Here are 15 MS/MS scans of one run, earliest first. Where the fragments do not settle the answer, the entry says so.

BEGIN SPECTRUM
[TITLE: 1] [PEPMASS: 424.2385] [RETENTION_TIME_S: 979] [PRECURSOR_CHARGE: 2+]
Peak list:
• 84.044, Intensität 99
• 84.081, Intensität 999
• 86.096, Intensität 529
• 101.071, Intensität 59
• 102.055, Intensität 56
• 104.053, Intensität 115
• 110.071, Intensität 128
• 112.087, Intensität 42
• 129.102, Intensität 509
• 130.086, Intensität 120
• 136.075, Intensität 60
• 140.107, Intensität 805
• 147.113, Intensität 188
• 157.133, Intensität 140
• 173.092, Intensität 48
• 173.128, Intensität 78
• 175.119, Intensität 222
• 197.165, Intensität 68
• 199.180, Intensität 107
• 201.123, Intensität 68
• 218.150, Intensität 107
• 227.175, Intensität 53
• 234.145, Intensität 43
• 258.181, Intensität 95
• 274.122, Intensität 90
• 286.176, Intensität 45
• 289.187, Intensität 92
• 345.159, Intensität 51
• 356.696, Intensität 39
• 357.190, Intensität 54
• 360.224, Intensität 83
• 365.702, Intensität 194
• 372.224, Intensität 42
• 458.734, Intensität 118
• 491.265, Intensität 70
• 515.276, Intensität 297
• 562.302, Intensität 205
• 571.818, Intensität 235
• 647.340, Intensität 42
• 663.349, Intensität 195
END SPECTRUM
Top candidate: K[Propionyl]TAMAAAK
Conf.: fair, 75%
Could also be: [Propionyl]-KTAMAAAK (speculative, 15%)
Ion assignments for the leading candidate:
84.081 imm K-NH3
129.102 y1-H2O
562.302 y6
663.349 y7
147.113 y1
157.133 a1
130.086 y1-NH3
104.053 imm M
218.150 y2
258.181 a2
289.187 y3
274.122 AMA internal
360.224 y4
491.265 y5
201.123 y2-NH3
345.159 AMAA internal
286.176 b2

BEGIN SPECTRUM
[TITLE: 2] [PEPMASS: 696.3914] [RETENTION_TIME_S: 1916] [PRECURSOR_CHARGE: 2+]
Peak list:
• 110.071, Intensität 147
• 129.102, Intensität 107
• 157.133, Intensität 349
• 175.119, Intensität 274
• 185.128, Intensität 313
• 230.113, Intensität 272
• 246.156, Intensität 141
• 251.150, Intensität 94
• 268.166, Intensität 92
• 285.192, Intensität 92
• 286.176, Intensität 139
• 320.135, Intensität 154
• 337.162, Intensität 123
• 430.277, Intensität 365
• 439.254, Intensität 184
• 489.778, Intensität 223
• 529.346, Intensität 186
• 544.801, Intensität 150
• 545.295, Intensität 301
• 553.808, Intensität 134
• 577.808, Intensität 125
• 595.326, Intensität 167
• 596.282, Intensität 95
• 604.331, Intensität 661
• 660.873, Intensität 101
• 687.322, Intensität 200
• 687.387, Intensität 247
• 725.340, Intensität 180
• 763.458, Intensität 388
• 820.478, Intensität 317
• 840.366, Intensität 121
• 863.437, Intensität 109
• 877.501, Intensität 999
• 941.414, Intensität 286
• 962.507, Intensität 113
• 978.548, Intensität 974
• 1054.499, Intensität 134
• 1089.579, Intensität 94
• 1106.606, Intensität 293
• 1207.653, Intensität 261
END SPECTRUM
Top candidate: ALTQTGGPHVK[Propionyl]AR
Conf.: good, 90%
Could also be: none found
Ion assignments:
877.501 y8
978.548 y9
604.331 y11²⁺
763.458 y6
430.277 y3
157.133 a2
820.478 y7
185.128 b2
545.295 y10-NH3²⁺
1106.606 y10
175.119 y1
230.113 TQ internal
1207.653 y11
687.387 parent-H2O²⁺
489.778 y9²⁺
529.346 y4
439.254 y8²⁺
595.326 y11-H2O²⁺
544.801 y10-H2O²⁺
110.071 imm H
246.156 y2
286.176 b3
553.808 y10²⁺
962.507 b10
863.437 b9
660.873 y12²⁺
1089.579 y10-NH3
268.166 b3-H2O

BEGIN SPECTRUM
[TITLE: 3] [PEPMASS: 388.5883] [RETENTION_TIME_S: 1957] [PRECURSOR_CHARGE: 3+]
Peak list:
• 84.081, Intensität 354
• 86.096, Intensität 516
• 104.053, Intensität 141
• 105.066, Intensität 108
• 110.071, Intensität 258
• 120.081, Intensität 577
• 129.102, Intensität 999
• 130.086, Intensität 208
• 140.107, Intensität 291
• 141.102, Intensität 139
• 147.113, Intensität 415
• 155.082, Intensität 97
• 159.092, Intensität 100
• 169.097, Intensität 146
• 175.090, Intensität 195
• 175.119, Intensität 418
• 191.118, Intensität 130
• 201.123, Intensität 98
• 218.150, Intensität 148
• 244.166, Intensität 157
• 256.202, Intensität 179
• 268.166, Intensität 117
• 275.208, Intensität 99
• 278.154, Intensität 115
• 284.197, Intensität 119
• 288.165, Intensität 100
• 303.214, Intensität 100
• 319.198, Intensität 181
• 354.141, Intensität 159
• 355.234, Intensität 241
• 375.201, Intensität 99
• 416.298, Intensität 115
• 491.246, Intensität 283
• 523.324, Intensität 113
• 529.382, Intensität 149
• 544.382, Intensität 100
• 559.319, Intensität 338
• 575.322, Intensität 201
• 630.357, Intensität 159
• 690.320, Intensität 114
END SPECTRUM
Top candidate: K[Propionyl]VAPAPAVVKK
Conf.: good, 85%
Could also be: none found
Ion assignments:
129.102 y1-H2O
147.113 y1
84.081 imm K-NH3
355.234 b3
130.086 y1-NH3
256.202 a2
284.197 b2
523.324 b5
544.382 y5
275.208 y2

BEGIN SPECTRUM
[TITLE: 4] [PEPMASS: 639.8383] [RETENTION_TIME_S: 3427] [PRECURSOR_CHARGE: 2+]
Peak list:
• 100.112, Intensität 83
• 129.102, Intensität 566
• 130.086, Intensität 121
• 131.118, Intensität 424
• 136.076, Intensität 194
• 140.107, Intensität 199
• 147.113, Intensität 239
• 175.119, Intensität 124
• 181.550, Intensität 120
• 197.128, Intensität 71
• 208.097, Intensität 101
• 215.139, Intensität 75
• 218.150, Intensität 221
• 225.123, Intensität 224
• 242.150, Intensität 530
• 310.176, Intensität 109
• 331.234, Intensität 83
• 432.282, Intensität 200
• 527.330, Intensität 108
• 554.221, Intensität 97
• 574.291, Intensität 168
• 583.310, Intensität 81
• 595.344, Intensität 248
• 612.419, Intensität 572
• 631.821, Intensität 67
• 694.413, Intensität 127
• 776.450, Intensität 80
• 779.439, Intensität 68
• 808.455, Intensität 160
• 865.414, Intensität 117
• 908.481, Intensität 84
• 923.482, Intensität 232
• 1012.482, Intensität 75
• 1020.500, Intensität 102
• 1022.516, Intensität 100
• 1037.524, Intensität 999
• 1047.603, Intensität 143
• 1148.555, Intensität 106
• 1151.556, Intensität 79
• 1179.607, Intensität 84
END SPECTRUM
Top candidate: AC[Carbamidomethyl]SK[Propionyl]QTLSSLK
Conf.: speculative, 35%
Could also be: none found
Ion assignments:
129.102 y1-H2O
147.113 y1
1047.603 y9
130.086 y1-NH3
776.450 y7

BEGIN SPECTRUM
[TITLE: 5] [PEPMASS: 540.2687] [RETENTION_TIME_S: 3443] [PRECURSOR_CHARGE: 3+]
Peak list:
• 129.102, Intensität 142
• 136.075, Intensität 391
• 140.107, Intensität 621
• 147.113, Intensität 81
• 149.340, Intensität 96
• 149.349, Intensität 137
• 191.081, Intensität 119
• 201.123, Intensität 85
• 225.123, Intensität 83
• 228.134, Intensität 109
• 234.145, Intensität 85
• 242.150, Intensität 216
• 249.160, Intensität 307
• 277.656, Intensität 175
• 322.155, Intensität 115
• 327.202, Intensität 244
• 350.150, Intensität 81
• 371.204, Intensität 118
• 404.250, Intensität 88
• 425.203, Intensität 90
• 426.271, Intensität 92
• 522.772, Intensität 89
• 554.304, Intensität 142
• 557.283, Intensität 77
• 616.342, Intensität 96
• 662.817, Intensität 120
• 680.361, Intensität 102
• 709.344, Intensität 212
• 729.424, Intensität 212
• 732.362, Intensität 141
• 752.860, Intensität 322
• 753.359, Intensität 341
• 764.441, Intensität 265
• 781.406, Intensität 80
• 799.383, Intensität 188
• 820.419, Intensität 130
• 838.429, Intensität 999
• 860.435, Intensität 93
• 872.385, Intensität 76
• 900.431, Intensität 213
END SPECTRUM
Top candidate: LYEEK[Propionyl]TGNAWHSK
Conf.: fair, 80%
Could also be: none found
Ion assignments:
136.075 imm Y
753.359 y12²⁺
249.160 a2
900.431 y8
799.383 y7
129.102 y1-H2O
662.817 y11-H2O²⁺
371.204 y3
234.145 y2
147.113 y1
557.283 y4

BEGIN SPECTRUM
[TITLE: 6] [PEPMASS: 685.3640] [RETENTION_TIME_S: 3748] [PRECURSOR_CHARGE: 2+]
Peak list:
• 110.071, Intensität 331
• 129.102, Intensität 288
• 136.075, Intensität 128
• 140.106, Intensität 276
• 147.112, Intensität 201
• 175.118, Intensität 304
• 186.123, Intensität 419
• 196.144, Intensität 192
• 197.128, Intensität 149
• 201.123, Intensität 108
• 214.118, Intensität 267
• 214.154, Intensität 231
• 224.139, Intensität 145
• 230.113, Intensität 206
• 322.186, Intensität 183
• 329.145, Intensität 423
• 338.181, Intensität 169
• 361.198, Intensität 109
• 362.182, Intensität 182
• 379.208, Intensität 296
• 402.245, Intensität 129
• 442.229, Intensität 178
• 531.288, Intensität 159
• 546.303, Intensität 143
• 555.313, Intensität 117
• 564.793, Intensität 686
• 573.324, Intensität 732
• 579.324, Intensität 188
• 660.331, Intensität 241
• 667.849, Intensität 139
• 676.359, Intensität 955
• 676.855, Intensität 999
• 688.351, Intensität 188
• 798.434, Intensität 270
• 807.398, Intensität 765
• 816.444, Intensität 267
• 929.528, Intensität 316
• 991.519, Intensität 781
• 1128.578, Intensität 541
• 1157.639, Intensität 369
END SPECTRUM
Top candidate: QIHK[Propionyl]FEELNR
Conf.: good, 90%
Could also be: none found
Ion assignments:
676.855 parent-NH3²⁺
676.359 parent-H2O²⁺
991.519 y7
807.398 y6
564.793 y8²⁺
1128.578 y8
110.071 imm H
175.118 y1
379.208 b3
660.331 y5
214.154 a2
322.186 HK[Propionyl] internal
362.182 b3-NH3
531.288 y4
224.139 b2-H2O
546.303 b4-NH3
402.245 y3
361.198 b3-H2O

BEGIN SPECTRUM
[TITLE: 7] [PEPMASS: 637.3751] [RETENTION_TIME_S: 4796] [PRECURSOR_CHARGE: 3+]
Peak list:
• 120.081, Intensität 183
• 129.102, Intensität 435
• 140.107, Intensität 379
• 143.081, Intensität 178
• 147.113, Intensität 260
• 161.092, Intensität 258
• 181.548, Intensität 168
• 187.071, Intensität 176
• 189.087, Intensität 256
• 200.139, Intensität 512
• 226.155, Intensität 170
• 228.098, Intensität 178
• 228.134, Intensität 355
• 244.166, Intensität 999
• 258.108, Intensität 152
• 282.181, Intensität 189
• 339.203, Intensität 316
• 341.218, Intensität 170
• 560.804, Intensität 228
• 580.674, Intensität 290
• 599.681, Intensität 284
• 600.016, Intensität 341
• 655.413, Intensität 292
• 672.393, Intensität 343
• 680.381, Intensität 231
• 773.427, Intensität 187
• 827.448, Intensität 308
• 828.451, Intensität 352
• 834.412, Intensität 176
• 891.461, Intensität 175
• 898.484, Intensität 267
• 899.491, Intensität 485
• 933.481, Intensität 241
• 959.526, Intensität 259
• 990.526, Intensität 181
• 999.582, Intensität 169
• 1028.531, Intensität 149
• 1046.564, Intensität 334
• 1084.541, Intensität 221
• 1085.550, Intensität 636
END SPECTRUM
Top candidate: IGPK[Propionyl]KPLPDHVSIVEPK
Conf.: speculative, 30%
Could also be: IGPKK[Propionyl]PLPDHVSIVEPK (speculative, 5%)
Ion assignments for the leading candidate:
244.166 y2
129.102 y1-H2O
672.393 y6
600.016 y16³⁺ 13C
580.674 y15³⁺
599.681 y16³⁺
147.113 y1
560.804 y10²⁺
282.181 b5-NH3²⁺
226.155 y2-H2O

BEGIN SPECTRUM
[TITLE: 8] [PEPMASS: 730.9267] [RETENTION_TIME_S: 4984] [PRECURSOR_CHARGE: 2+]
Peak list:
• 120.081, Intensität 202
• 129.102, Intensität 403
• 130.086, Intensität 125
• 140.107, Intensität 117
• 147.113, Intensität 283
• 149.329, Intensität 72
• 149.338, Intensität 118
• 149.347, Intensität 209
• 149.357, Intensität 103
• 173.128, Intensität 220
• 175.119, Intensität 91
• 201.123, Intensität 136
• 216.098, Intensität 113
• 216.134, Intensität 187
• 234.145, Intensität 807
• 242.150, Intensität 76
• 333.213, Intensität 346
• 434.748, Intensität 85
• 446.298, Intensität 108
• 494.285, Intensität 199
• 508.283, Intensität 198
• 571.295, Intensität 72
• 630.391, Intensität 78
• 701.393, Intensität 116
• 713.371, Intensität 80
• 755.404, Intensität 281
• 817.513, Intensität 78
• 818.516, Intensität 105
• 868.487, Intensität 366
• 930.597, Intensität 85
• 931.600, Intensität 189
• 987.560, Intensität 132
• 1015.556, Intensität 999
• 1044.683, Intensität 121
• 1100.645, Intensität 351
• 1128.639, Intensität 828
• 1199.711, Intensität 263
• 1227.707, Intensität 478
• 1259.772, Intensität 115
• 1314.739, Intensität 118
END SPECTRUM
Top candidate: AVK[Propionyl]REDLFIVSK
Conf.: good, 90%
Could also be: none found
Ion assignments:
1015.556 b8
1128.639 b9
234.145 y2
1227.707 b10
129.102 y1-H2O
868.487 b7
1100.645 a9
333.213 y3
147.113 y1
755.404 b6
1199.711 a10
120.081 imm F
508.283 b8²⁺
216.134 y2-H2O
987.560 a8
130.086 y1-NH3
1314.739 b11
446.298 y4
434.748 b7²⁺

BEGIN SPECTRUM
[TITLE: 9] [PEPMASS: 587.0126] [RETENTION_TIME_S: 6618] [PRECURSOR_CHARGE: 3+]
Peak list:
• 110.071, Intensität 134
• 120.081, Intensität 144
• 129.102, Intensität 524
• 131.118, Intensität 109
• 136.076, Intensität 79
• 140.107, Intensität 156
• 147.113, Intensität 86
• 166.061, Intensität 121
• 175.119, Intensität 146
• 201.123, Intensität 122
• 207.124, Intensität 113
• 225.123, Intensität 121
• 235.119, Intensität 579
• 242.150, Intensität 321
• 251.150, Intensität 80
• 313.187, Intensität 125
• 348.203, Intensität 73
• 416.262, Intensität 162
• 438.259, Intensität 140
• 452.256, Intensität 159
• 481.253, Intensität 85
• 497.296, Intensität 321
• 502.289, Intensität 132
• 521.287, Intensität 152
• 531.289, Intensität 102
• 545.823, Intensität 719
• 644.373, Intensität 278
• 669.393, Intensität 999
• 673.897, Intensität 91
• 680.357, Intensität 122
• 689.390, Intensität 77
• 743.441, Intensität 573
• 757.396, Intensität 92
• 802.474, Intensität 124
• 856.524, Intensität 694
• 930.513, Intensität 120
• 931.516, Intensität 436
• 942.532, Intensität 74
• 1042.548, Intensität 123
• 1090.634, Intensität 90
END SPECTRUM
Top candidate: KAGK[Propionyl]LDPHLVLDQLR
Conf.: tentative, 40%
Could also be: K[Propionyl]AGKLDPHLVLDQLR (tentative, 40%)
Ion assignments for the leading candidate:
669.393 b6
545.823 y9²⁺
856.524 y7
235.119 PH internal
743.441 y6
242.150 GK[Propionyl] internal
497.296 y8²⁺
644.373 y5
416.262 y3
452.256 b8²⁺
175.119 y1
120.081 b3-H2O²⁺
110.071 imm H
313.187 AGK[Propionyl] internal
207.124 PH-CO internal
531.289 y4
1090.634 y9
251.150 HL internal
348.203 PHL internal

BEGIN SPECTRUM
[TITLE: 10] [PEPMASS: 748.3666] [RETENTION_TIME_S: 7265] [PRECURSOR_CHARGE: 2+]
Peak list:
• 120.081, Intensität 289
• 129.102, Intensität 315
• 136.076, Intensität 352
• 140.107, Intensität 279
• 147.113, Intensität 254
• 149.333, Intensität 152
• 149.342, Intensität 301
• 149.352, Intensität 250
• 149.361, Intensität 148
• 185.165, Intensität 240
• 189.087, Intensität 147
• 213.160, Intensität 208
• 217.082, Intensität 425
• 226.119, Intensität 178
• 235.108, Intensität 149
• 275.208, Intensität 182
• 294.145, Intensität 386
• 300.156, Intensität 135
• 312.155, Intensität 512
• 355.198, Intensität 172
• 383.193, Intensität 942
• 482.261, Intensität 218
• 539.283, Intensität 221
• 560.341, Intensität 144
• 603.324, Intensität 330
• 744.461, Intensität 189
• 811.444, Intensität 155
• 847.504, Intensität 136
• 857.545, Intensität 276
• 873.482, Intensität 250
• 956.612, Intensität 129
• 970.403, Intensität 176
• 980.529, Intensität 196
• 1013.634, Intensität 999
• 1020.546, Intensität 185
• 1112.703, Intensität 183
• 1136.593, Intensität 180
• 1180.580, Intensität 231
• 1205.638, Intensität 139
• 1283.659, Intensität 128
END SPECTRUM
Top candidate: SEVC[Carbamidomethyl]FGK[Propionyl]EGLWK
Conf.: tentative, 40%
Could also be: none found
Ion assignments:
217.082 b2
129.102 y1-H2O
120.081 imm F
147.113 y1
873.482 y7
1180.580 y9
1020.546 y8
189.087 a2

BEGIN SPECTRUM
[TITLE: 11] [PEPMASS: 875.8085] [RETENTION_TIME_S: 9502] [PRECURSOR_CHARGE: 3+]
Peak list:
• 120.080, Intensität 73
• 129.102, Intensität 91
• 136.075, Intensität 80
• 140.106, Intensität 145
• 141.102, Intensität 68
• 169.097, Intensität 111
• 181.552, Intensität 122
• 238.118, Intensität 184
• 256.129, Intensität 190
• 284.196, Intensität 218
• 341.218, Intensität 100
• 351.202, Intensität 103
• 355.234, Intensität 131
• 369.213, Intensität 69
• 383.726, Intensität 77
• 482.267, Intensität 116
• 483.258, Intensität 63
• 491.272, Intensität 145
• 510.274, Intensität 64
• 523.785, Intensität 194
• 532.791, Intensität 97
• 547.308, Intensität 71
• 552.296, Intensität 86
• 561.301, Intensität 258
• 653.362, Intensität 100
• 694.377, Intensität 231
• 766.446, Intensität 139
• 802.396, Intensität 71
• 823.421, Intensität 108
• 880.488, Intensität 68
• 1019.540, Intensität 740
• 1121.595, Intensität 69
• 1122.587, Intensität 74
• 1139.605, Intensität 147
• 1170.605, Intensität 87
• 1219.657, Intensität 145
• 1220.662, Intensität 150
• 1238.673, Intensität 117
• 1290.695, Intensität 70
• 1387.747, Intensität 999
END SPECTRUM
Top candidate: VK[Propionyl]ASGPGLNTTGVPASLPVEFTIDAK
Conf.: fair, 75%
Could also be: none found
Ion assignments:
1387.747 y13
1019.540 y9
561.301 b12-H2O²⁺
694.377 y6
284.196 b2
256.129 PAS internal
238.118 PAS-H2O internal
1220.662 b13-H2O
1139.605 b12
491.272 b10²⁺
1219.657 y11
766.446 b8
355.234 b3
1238.673 b13
169.097 PA internal
823.421 y7
653.362 b7
532.791 b11-H2O²⁺
129.102 y1-H2O
383.726 b8²⁺
1122.587 b12-NH3
120.080 imm F
547.308 y5
1290.695 y12
1121.595 b12-H2O
369.213 PASL internal
880.488 b9
141.102 PA-CO internal
510.274 y9²⁺
483.258 PGLNT internal

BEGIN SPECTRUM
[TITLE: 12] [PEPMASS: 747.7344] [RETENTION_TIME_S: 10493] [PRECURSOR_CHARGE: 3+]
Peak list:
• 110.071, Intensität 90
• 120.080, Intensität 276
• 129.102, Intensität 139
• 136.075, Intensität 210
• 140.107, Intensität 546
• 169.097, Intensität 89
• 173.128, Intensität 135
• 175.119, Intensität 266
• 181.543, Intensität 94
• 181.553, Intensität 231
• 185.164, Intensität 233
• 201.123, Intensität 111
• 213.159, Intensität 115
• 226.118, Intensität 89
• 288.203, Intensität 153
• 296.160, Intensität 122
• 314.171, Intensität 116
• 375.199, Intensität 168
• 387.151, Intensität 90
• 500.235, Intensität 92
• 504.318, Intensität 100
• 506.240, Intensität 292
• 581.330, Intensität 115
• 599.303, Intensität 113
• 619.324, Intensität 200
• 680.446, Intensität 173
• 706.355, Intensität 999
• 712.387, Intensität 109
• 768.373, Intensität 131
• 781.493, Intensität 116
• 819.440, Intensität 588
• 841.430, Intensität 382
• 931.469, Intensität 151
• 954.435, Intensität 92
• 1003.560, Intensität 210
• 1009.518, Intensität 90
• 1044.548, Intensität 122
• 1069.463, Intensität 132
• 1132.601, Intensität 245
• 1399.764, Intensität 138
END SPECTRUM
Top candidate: VIEEQLEPAVEK[Propionyl]ISIMAER via the M+1 peak
Conf.: good, 90%
Could also be: none found
Ion assignments:
706.355 y6
819.440 y7
841.430 b7
506.240 y4
175.119 y1
1132.601 y9
185.164 a2
1003.560 y8
619.324 y5
375.199 y3
1399.764 y12
173.128 IS-CO internal
296.160 EK[Propionyl]-H2O internal
314.171 EK[Propionyl] internal
581.330 PAVEK[Propionyl] internal
213.159 b2
599.303 b5
201.123 IS internal
712.387 b6
500.235 IEEQ internal
1009.518 b9
387.151 EEQ internal
169.097 PA internal

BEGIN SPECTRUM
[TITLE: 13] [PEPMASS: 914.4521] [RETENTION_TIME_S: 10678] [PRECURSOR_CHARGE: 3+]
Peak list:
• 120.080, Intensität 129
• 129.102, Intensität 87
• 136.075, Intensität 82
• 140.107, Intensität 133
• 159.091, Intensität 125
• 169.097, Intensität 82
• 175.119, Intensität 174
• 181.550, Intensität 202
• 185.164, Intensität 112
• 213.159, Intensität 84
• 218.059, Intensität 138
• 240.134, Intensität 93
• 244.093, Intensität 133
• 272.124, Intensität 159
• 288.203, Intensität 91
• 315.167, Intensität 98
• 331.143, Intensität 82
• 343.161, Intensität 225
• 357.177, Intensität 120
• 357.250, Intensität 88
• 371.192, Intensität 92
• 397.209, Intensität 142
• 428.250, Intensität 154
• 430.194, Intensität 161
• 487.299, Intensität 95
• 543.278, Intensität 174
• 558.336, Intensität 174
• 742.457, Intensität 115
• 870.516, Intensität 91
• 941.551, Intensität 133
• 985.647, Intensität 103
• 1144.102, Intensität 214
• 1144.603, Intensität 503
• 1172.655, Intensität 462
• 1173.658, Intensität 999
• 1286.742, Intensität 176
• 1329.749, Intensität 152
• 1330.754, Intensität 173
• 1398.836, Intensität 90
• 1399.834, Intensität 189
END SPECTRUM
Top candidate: IVSWLEYESSFSNEEAQK[Propionyl]AQALR
Conf.: tentative, 40%
Could also be: none found
Ion assignments:
558.336 y5
175.119 y1
941.551 y8
120.080 imm F
159.091 imm W
742.457 y6
185.164 a2
487.299 y4
870.516 y7
288.203 y2
213.159 b2
136.075 imm Y

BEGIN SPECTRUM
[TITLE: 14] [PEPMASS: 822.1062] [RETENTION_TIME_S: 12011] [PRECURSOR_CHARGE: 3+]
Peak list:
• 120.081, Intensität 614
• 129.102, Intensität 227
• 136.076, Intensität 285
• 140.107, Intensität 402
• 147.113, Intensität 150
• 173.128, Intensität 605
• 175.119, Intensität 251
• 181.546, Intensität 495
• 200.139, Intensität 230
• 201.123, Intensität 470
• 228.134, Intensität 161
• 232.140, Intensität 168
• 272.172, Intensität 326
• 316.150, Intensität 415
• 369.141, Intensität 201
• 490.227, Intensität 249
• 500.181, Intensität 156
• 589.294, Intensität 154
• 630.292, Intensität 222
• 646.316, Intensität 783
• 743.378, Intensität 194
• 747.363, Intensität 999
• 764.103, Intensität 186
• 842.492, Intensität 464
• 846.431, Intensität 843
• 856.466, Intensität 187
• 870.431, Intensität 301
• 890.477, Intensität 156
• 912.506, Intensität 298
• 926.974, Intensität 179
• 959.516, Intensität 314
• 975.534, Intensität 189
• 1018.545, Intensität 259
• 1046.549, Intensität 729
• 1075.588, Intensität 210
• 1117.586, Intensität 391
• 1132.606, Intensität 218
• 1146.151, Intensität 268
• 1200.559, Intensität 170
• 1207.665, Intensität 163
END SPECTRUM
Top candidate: SLDLSGLELLSEHLDPK[Propionyl]LLC[Carbamidomethyl]R
Conf.: speculative, 35%
Could also be: none found
Ion assignments:
173.128 a2
201.123 b2
842.492 y6
316.150 b3
1018.545 y17²⁺
175.119 y1
1132.606 y19²⁺
1207.665 y9

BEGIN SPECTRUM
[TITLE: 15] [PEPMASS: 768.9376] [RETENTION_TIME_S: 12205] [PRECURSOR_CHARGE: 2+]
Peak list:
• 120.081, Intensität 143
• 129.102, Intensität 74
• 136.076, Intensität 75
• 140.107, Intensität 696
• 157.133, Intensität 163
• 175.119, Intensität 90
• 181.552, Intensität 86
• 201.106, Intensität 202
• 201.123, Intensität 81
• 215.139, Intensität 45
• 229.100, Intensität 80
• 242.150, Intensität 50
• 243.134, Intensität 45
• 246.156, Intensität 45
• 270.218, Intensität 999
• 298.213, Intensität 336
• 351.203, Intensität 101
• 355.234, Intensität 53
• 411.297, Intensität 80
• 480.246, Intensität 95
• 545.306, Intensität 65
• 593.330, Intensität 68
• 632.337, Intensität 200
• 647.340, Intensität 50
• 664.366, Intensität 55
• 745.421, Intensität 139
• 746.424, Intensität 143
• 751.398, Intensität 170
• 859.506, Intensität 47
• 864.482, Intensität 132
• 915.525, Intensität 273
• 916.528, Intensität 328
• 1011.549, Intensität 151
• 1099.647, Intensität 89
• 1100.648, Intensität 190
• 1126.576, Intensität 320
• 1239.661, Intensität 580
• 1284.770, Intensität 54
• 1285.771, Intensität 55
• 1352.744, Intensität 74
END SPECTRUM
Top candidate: K[Propionyl]IIDFLSALEGFK
Conf.: good, 90%
Could also be: none found
Ion assignments:
270.218 a2
1239.661 y11
298.213 b2
1126.576 y10
751.398 y7
157.133 a1
1011.549 y9
120.081 imm F
864.482 y8
351.203 y3
480.246 y4
201.123 LS internal
411.297 b3
129.102 y1-H2O
1352.744 y12
593.330 y5
664.366 y6
647.340 y6-NH3
215.139 LE-CO internal
243.134 LE internal

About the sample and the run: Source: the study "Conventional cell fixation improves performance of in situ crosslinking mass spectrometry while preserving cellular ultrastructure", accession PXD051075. Organisms in this study: Escherichia coli and Homo sapiens. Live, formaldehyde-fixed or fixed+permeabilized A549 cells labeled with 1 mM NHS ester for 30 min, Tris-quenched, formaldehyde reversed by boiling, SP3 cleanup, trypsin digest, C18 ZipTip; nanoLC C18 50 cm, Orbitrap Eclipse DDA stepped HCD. The enzyme used for digestion was trypsin. MS2 spectra: HCD, acquired on Orbitrap Eclipse.